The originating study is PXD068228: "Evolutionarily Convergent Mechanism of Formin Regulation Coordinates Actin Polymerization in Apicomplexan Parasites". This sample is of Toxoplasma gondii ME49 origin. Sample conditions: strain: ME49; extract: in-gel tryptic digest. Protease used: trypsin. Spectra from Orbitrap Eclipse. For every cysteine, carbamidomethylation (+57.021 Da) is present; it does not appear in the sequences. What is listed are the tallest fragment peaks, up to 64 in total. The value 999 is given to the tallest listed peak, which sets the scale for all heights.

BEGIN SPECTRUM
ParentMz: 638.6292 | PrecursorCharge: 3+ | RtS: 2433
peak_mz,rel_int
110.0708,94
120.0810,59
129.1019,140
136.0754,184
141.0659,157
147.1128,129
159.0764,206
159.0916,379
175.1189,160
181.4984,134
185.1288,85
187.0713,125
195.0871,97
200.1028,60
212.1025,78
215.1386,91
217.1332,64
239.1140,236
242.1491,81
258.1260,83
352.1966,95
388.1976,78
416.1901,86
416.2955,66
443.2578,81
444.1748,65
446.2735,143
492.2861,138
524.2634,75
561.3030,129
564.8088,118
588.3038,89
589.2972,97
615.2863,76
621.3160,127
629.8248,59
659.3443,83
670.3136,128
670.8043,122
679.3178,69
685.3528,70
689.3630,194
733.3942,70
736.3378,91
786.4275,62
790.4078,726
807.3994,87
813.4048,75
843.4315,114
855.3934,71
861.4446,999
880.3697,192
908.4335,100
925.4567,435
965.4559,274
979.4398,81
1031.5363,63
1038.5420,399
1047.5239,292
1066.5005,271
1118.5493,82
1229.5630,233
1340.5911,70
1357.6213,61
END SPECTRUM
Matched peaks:
mz,ion
147.1128,y1
621.3160,y4
736.3378,y5
908.4335,y7
965.4559,y8
1066.5005,y9
1229.5630,y10
615.2863,y10 2+
1357.6213,y11
679.3178,y11 2+
187.0713,b2
444.1748,b4
129.1019,y1-H2O
1340.5911,y11-NH3
670.3136,y11-H2O 2+
670.8043,y11-NH3 2+
855.3934,y14-H2O 2+
159.0764,a2
136.0754,imm(Y)
159.0916,imm(W)
Potential peptides:
* GEQEIQYTGTADCWKK (0.99)
Modifications: only the fixed ones; Molecular formula: C82H124N22O29S; Error: +1.7 ppm; Backbone bonds with an ion: 10 of 15; Organism: Toxoplasma gondii; Neutral mass: 1912.866 Da